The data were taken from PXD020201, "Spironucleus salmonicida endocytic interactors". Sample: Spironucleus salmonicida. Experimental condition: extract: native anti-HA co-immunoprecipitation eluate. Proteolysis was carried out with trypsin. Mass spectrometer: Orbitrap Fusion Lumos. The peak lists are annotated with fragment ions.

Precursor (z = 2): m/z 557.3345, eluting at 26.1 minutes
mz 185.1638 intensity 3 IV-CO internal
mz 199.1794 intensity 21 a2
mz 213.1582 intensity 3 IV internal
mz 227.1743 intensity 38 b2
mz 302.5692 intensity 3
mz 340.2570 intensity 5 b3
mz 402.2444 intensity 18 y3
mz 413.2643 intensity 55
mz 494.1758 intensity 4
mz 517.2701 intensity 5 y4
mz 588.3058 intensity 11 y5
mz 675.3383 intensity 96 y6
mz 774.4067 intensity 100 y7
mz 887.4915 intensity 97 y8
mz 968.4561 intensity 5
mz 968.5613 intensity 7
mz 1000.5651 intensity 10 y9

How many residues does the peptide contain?
Residue count: 10.

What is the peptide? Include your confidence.
* ILIVSADNIR	99%

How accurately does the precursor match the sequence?
From the calculated m/z, 557.3350, an error of -0.8 ppm follows.

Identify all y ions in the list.
y3, y4, y5, y6, y7, y8 and y9.

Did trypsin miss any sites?
It has none.